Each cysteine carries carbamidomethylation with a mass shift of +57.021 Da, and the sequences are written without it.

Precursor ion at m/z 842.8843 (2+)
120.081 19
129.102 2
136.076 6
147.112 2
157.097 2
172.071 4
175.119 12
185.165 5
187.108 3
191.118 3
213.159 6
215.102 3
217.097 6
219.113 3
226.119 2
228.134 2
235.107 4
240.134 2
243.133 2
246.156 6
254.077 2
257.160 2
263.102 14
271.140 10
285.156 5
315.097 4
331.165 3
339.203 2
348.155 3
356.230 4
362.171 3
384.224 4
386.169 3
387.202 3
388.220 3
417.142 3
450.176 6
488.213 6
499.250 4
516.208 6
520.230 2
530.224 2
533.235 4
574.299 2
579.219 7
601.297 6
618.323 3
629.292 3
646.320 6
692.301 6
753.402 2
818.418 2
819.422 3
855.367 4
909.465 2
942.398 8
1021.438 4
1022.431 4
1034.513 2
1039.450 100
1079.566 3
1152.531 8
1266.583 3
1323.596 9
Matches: none found
Precursor neutral mass: 1683.754 Da

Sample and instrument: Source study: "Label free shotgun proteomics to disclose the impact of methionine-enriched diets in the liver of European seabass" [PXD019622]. Taxon: Dicentrarchus labrax. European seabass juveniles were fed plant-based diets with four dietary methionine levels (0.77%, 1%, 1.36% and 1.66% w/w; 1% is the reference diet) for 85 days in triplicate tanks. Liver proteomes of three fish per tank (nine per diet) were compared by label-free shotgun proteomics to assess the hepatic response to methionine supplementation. Digestion of the proteins employed trypsin. Note that the instrument was Q Exactive.